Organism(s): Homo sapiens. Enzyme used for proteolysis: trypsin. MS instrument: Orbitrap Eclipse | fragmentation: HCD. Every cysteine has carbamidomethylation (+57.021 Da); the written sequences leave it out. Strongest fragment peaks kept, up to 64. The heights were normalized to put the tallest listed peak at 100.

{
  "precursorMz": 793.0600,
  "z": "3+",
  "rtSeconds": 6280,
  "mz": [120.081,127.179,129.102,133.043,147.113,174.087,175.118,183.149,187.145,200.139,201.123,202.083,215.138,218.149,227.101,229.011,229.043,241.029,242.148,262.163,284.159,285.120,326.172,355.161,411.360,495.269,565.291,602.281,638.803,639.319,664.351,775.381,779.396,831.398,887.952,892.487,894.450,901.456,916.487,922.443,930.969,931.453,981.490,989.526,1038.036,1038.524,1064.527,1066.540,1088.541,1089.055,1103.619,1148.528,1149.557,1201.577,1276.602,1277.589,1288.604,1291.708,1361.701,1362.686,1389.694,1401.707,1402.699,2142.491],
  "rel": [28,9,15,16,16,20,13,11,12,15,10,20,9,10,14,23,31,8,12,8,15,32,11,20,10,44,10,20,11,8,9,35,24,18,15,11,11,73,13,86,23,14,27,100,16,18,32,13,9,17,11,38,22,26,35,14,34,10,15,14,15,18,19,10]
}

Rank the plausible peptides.
  NSTLTSLCVLSHYPFFSTFR (99%)

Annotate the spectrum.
{"120.081": "immonium F", "133.043": "immonium C(cam)", "174.087": "a2", "175.118": "y1", "202.083": "b2", "285.120": "b3-H2O", "639.319": "y5-H2O", "901.456": "y7", "922.443": "y15-NH3 2+", "930.969": "y15 2+", "981.490": "y16 2+", "1038.036": "y17 2+", "1064.527": "y8", "1088.541": "y18 2+", "1201.577": "y9", "1288.604": "y10", "1401.707": "y11", "1402.699": "y11 M+1"}

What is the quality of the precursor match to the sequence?
Error in ppm: +0.4 (calculated m/z 793.0597).